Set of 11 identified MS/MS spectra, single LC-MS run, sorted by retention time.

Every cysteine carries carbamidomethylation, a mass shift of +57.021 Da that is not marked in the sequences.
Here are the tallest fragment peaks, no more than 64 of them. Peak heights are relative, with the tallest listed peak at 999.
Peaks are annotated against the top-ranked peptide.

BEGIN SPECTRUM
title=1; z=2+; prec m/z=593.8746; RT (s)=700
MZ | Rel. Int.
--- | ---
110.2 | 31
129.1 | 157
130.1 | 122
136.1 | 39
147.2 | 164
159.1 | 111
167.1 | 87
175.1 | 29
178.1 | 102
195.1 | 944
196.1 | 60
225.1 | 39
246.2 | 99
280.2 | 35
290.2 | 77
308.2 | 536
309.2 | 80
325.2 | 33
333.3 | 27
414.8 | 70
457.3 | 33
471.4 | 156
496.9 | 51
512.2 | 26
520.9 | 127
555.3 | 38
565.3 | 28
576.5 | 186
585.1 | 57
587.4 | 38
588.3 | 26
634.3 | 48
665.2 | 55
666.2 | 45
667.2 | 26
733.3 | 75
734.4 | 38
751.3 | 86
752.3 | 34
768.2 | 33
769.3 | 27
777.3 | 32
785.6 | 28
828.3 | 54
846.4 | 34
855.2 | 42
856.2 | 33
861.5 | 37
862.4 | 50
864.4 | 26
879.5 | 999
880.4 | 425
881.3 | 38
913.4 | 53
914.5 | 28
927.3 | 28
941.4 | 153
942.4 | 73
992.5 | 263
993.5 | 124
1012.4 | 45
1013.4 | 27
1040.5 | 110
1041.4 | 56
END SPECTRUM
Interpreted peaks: 147.2 y1, 246.2 y2, 555.3 y5, 879.5 y8, 992.5 y9, 496.9 y9++, 565.3 y10++, 195.1 b2, 308.2 b3, 828.3 b8, 941.4 b9, 471.4 b9++, 1040.5 b10, 520.9 b10++, 129.1 y1-H2O, 862.4 y8-NH3, 178.1 b2-NH3, 290.2 b3-H2O, 167.1 a2, 280.2 a3, 880.4 y8 M+1, 942.4 b9 M+1, 993.5 y9 M+1, 1041.4 b10 M+1
Hits:
1. GHLPARPVIVK	very strong
Modifications: none | Calculated monoisotopic mass: 1185.7346 Da | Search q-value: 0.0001 | Protein match: Large ribosomal subunit protein uL15 (RpL27A, P41092)

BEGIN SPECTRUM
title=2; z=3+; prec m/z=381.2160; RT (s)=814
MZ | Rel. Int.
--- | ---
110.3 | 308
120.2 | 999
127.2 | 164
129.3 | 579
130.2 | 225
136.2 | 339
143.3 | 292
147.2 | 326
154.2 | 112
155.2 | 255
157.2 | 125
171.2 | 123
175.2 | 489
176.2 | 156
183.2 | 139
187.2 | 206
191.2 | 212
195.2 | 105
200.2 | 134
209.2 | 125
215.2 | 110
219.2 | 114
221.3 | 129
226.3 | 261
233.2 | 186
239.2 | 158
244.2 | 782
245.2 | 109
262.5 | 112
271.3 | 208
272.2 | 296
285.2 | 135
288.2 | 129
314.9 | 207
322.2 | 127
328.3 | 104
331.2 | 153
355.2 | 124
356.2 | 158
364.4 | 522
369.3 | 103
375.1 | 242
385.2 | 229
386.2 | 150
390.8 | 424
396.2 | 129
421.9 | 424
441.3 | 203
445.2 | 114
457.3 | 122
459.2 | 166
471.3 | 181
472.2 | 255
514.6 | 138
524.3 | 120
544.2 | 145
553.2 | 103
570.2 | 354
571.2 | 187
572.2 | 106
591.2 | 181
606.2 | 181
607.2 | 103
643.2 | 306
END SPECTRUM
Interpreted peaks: 147.2 y1, 244.2 y2, 331.2 y3, 643.2 y6, 322.2 y6++, 390.8 y7++, 570.2 b5, 110.3 imm. H, 120.2 imm. F
Hits:
1. LFTHAQLSPK	very strong
Modifications: none | Calculated monoisotopic mass: 1140.6291 Da | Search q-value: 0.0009 | Protein match: Protein ROP (Rop, Q07327)

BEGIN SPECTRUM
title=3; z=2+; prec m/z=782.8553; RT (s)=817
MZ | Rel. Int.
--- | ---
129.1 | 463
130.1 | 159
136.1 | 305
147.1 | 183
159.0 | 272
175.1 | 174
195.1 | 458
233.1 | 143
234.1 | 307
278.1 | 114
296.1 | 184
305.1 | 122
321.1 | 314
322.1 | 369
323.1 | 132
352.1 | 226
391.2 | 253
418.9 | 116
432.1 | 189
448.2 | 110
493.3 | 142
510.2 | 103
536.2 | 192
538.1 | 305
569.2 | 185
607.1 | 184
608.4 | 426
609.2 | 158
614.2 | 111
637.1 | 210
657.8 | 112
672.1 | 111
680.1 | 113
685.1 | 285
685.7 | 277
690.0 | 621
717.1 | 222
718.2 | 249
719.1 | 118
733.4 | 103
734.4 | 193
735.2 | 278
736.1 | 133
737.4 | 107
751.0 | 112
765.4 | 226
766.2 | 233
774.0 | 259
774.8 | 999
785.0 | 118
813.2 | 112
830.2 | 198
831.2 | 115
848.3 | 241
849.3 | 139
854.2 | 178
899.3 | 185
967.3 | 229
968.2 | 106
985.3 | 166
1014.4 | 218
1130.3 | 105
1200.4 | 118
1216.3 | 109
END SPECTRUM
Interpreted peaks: 147.1 y1, 234.1 y2, 321.1 y3, 536.2 y5, 607.1 y6, 735.2 y7, 848.3 y8, 985.3 y9, 493.3 y9++, 608.4 y11++, 690.0 y12++, 717.1 b5, 830.2 b6, 129.1 y1-H2O, 718.2 y7-NH3, 322.1 a2, 774.8 p-NH3++, 136.1 imm. Y, 719.1 y7-NH3 M+1, 736.1 y7 M+1, 831.2 b6 M+1, 849.3 y8 M+1
Hits:
1. WYDDHLQASQSSK	very strong
Modifications: none | Calculated monoisotopic mass: 1563.6954 Da | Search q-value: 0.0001

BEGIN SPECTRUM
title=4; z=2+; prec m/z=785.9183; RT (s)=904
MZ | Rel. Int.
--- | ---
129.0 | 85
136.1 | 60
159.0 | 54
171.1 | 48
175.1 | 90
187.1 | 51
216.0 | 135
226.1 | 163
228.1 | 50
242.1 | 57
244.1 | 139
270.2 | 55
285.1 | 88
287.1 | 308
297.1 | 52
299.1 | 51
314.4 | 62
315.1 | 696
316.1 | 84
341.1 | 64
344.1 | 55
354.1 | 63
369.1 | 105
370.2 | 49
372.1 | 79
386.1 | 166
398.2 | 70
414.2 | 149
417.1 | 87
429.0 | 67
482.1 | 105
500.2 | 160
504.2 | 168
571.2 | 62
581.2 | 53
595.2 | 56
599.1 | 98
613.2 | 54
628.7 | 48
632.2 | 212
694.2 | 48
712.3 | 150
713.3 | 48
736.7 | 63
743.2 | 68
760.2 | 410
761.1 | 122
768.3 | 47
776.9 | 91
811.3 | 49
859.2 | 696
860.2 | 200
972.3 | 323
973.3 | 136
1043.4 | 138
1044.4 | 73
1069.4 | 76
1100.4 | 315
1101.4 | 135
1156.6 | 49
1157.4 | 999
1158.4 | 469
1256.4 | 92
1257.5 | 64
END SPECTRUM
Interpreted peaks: 175.1 y1, 417.1 y4, 504.2 y5, 632.2 y6, 760.2 y7, 859.2 y8, 972.3 y9, 1043.4 y10, 1100.4 y11, 1157.4 y12, 1256.4 y13, 628.7 y13++, 187.1 b2, 244.1 b3, 315.1 b4, 414.2 b5, 599.1 b8, 712.3 b9, 811.3 b10, 743.2 y7-NH3, 226.1 b3-H2O, 297.1 b4-H2O, 581.2 b8-H2O, 694.2 b9-H2O, 159.0 a2, 216.0 a3, 287.1 a4, 386.1 a5, 500.2 a7, 571.2 a8, 776.9 p-H2O++, 713.3 b9 M+1, 761.1 y7 M+1, 860.2 y8 M+1, 973.3 y9 M+1, 1044.4 y10 M+1, 1101.4 y11 M+1, 1158.4 y12 M+1, 1257.5 y13 M+1
Hits:
1. VSGAVGGAIVQQSGANR	very strong
Modifications: none | Calculated monoisotopic mass: 1569.8223 Da | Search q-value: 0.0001 | Protein match: Dynamin (shi, P27619)

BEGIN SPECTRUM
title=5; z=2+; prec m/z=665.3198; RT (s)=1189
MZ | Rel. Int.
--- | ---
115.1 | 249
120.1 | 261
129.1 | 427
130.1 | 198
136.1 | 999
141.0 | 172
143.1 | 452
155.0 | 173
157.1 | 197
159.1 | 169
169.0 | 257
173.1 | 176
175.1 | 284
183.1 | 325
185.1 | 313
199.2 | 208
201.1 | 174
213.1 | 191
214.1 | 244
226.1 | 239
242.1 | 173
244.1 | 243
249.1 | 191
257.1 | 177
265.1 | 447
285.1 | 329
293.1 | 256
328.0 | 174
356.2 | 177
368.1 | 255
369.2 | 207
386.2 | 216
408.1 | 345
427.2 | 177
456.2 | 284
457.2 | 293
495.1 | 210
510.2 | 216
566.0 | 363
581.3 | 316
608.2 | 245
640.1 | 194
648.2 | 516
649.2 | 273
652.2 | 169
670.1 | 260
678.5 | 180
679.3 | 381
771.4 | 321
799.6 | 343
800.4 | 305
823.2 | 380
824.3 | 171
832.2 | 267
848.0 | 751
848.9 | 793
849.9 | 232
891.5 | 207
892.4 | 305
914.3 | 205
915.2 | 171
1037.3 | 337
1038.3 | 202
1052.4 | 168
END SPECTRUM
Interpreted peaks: 495.1 y4, 608.2 y5, 823.2 y7, 1037.3 y9, 293.1 b2, 408.1 b3, 129.1 y1-H2O, 265.1 a2, 120.1 imm. F, 824.3 y7 M+1, 1038.3 y9 M+1
Hits:
1. YEDVSQLNFSK	very strong
Modifications: none | Calculated monoisotopic mass: 1328.6248 Da | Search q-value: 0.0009 | Protein match: DREF transcription factor (Dref, O96083)

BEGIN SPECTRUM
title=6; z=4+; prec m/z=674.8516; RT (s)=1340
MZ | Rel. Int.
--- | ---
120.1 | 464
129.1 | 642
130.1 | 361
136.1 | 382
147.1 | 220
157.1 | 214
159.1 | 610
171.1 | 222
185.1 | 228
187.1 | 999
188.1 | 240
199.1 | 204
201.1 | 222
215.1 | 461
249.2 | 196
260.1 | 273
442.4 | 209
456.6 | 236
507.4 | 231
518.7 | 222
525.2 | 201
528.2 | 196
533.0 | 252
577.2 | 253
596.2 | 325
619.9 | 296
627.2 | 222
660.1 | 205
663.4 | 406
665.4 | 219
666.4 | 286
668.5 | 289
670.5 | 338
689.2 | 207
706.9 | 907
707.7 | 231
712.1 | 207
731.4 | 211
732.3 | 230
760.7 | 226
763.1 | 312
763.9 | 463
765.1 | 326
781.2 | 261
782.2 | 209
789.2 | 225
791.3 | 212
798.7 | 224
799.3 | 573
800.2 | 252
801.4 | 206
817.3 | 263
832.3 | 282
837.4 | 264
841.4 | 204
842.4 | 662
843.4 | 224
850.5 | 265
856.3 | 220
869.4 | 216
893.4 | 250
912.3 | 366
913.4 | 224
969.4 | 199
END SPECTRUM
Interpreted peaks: 147.1 y1, 260.1 y2, 525.2 y4, 596.2 y5, 837.4 y7, 518.7 y9++, 619.9 y11++, 663.4 y12++, 706.9 y13++, 763.1 y14++, 842.4 y16++, 528.2 b4, 799.3 b7, 912.3 b8, 456.6 b8++, 507.4 b9++, 215.1 a2, 670.5 p-H2O++++, 800.2 b7 M+1, 913.4 b8 M+1
Hits:
1. LEREPSSLTSALSSSDAQQIAHQLK	very strong
Modifications: none | Calculated monoisotopic mass: 2695.3777 Da | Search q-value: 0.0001 | Protein match: Regulatory protein zeste (prod, Q7JNE1)

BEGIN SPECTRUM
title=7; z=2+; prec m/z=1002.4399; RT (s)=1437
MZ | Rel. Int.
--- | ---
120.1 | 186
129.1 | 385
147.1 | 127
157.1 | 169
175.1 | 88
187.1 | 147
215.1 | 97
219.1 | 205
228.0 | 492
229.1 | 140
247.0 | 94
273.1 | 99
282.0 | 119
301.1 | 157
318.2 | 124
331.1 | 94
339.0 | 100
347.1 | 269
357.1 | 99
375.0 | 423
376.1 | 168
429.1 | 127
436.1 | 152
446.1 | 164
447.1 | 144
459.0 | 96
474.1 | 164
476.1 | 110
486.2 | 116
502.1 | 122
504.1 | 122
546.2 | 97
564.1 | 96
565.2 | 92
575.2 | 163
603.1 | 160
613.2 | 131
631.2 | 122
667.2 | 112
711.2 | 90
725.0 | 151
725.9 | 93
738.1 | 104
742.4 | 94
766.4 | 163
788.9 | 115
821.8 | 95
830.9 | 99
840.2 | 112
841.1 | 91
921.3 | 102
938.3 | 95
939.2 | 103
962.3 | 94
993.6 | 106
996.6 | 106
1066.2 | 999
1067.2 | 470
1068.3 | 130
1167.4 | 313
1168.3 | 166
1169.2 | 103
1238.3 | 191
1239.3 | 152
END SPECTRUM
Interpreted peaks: 147.1 y1, 436.1 y4, 725.0 y6, 840.2 y7, 1066.2 y9, 1167.4 y10, 1238.3 y11, 157.1 b2, 228.0 b3, 375.0 b4, 474.1 b5, 603.1 b6, 766.4 b7, 938.3 b9, 331.1 y3-H2O, 357.1 b4-H2O, 129.1 a2, 347.1 a4, 446.1 a5, 738.1 a7, 575.2 a6 or y10-H2O++, 993.6 p-H2O++, 120.1 imm. F, 725.9 y6 M+1, 1067.2 y9 M+1, 1168.3 y10 M+1, 1239.3 y11 M+1
Hits:
1. GVAFVEYATPEDCESAMK	very strong
Modifications: only the fixed ones | Calculated monoisotopic mass: 2002.8652 Da | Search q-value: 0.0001 | Protein match: LD23870p (RnpS1, Q9VHC0)

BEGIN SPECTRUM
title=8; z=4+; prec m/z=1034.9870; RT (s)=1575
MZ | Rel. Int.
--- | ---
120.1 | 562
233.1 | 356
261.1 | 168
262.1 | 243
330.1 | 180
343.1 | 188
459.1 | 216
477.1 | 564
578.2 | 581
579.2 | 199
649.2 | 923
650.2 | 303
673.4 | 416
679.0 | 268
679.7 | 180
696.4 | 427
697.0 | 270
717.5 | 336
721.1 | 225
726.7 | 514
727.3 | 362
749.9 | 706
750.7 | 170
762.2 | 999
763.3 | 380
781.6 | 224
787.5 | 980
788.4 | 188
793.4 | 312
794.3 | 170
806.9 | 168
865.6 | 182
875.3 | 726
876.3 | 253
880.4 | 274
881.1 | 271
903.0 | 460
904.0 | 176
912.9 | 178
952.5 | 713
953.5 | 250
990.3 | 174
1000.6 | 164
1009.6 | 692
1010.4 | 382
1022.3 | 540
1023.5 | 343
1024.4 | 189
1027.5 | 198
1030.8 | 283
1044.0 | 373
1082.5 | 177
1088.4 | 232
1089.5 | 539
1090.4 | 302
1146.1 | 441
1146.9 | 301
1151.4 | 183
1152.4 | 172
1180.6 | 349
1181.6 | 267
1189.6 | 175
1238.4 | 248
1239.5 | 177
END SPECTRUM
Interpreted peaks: 262.1 y2, 477.1 y5, 578.2 y6, 649.2 y7, 762.2 y8, 875.3 y9, 1022.3 y10, 1151.4 y11, 1238.4 y12, 749.9 y14++, 806.9 y15++, 343.1 b3, 330.1 b6++, 903.0 b17++, 952.5 b18++, 1009.6 b19++, 673.4 b19+++, 1089.5 b20++, 726.7 b20+++, 1146.1 b21++, 1189.6 b22++, 793.4 b22+++, 912.9 b25+++, 1088.4 b29+++, 459.1 y5-H2O, 1000.6 b19-H2O++, 880.4 y16++ or b24+++, 1180.6 b11 or b22-H2O++, 120.1 imm. F, 579.2 y6 M+1, 650.2 y7 M+1, 763.3 y8 M+1, 876.3 y9 M+1, 1023.5 y10 M+1, 1239.5 y12 M+1
Hits:
1. NNNTSKPSHTVDAHTAEVNCLSFNPYSEFILATGSADK	very strong
Modifications: only the fixed ones | Calculated monoisotopic mass: 4135.9182 Da | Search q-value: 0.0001 | Protein match: Chromatin assembly factor 1 p55 subunit (Caf1-55, Q24572)

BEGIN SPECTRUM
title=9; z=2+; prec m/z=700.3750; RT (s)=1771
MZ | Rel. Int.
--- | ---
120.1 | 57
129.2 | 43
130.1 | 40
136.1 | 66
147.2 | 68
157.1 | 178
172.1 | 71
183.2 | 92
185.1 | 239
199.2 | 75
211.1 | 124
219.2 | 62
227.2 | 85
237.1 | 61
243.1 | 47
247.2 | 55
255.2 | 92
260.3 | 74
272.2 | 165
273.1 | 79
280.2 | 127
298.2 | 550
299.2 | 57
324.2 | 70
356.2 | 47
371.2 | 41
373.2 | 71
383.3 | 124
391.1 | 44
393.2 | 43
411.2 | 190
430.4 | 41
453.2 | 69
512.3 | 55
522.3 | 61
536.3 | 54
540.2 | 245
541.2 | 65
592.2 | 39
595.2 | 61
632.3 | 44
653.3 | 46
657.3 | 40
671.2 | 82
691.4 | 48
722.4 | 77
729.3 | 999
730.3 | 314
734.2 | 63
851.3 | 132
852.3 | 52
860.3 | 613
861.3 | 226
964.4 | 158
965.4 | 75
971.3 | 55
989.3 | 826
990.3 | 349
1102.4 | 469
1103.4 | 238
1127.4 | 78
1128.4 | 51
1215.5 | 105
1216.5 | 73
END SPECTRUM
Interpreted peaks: 272.2 y2, 371.2 y3, 632.3 y5, 729.3 y6, 860.3 y7, 989.3 y8, 1102.4 y9, 1215.5 y10, 185.1 b2, 298.2 b3, 411.2 b4, 540.2 b5, 671.2 b6, 255.2 y2-NH3, 971.3 y8-H2O, 280.2 b3-H2O, 393.2 b4-H2O, 522.3 b5-H2O, 653.3 b6-H2O, 383.3 a4, 512.3 a5, 157.1 a2 or y1-H2O, 691.4 p-H2O++, 120.1 imm. F, 541.2 b5 M+1, 730.3 y6 M+1, 861.3 y7 M+1, 990.3 y8 M+1, 1103.4 y9 M+1, 1216.5 y10 M+1
Hits:
1. SPLLEMPFNVPR	very strong
Modifications: none | Calculated monoisotopic mass: 1398.7330 Da | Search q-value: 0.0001 | Protein match: Coilin (coil, A1Z7A8)

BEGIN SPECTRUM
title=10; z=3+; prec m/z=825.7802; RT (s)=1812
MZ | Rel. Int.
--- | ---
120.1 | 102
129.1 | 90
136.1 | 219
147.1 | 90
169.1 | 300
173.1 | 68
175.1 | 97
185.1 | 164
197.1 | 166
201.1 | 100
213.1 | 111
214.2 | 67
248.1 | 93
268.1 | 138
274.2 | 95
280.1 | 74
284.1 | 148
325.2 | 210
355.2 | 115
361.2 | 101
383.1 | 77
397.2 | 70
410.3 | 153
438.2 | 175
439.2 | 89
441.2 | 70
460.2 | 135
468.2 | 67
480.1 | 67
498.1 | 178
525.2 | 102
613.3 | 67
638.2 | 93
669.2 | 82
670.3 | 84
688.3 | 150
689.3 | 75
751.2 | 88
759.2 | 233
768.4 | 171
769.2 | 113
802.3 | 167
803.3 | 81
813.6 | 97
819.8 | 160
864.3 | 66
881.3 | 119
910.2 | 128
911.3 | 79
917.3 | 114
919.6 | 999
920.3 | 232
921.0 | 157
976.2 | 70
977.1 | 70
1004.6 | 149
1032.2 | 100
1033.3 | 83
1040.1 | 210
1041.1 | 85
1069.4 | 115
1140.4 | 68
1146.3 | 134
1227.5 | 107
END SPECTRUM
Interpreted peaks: 147.1 y1, 248.1 y2, 361.2 y3, 460.2 y4, 1069.4 y10, 1140.4 y11, 1227.5 y12, 410.3 y12+++, 813.6 y16++, 919.6 y18++, 976.2 y19++, 1004.6 y20++, 1040.1 y21++, 201.1 b2, 397.2 b4, 468.2 b5, 525.2 b6, 638.2 b7, 129.1 y1-H2O, 280.1 b3-H2O, 173.1 a2, 670.3 y20+++ or y6-NH3
Hits:
1. LSPVAGIPDAVDISAGGMHNLVLTK	very strong
Modifications: none | Calculated monoisotopic mass: 2474.3203 Da | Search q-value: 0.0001 | Protein match: Regulator of chromosome condensation (Rcc1, P25171)

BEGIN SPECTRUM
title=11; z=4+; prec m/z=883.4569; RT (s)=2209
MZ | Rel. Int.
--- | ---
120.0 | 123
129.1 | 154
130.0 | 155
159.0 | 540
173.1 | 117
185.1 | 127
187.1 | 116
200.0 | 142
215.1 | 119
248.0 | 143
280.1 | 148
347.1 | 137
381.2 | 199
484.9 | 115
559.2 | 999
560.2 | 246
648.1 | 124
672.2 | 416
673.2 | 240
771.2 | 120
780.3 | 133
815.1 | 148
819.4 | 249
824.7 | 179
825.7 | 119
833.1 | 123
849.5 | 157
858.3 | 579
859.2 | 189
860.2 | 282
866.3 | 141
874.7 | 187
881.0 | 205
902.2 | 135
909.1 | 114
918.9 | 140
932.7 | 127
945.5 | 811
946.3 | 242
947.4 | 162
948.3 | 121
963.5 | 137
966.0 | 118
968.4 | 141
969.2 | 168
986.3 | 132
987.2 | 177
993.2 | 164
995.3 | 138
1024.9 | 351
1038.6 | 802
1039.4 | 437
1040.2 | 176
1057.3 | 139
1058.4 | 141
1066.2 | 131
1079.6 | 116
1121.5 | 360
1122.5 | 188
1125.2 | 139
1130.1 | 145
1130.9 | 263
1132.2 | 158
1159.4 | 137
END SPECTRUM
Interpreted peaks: 248.0 y2, 347.1 y3, 559.2 y5, 280.1 y5++, 672.2 y6, 858.3 y7, 986.3 y8, 881.0 b15++, 945.5 b16++, 1038.6 b17++, 1130.9 b19++, 130.0 y1-NH3, 1121.5 b19-H2O++, 215.1 a2, 1057.3 y9 or y27-H2O+++, 120.0 imm. F, 159.0 imm. W, 560.2 y5 M+1, 673.2 y6 M+1, 859.2 y7 M+1
Hits:
1. KNTPFLYDLVM[Oxidation]THALEWPSLTAQWLPDVTK	strong
Modifications: oxidation on M11 | Calculated monoisotopic mass: 3529.7956 Da | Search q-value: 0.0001 | Protein match: Chromatin assembly factor 1 p55 subunit (Caf1-55, Q24572)

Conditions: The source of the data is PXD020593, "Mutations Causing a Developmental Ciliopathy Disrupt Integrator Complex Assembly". Species in the dataset: Drosophila melanogaster and Homo sapiens. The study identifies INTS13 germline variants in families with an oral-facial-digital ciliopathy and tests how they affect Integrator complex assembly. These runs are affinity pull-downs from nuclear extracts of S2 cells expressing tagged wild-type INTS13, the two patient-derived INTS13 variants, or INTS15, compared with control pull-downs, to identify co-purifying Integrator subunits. Experimental condition: strain: S2. Digestion enzyme: trypsin. Acquisition instrument: Orbitrap Fusion. Expect fragment mass errors of up to 0.5 m/z.